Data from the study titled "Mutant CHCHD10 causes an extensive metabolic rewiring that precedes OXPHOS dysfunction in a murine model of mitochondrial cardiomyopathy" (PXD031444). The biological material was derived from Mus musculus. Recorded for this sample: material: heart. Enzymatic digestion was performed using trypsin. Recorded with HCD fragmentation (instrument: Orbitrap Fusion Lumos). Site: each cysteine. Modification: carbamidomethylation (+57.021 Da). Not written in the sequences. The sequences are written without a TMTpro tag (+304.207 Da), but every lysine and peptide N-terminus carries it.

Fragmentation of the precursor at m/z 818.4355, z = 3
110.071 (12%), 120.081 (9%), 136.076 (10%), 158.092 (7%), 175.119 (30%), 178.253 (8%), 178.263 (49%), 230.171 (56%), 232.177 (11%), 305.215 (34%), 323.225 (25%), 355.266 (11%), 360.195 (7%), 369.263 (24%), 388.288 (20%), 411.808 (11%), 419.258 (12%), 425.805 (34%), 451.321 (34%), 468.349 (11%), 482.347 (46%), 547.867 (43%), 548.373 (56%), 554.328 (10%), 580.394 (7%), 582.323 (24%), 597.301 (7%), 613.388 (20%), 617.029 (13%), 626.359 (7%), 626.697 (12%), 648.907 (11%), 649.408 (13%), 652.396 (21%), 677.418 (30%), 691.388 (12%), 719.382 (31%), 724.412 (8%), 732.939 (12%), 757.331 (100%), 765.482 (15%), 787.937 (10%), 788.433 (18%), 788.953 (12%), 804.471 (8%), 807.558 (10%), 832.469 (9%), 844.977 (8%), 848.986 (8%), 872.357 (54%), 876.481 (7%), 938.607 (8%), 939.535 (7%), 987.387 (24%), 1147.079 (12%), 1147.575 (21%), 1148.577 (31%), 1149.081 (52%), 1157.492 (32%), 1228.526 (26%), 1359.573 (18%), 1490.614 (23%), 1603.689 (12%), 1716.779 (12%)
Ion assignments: 175.119: y1; 597.301: y5; 757.331: y6; 872.357: y7; 987.387: y8; 1157.492: y10; 1228.526: y11; 1359.573: y12; 1490.614: y13; 1603.689: y14; 1716.779: y15; 369.263: b1^2+; 425.805: b2^2+; 482.347: b3^2+; 547.867: b4^2+; 613.388: b5^2+; 648.907: b6^2+; 677.418: b7^2+; 848.986: b10^2+; 158.092: y1-NH3; 136.076: Y immonium; 305.215: intact tag; 548.373: b4^2+ isotope; 649.408: b6^2+ isotope
Sequence: KLLMMAGIDDCYTSAR - 0.99
Elemental formula: C93[13C]14H179N23[15N]4O31S3
Monoisotopic mass: 2452.2774 Da
Precursor error: +3.0 ppm
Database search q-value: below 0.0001
Measured neutral mass: 2452.285 Da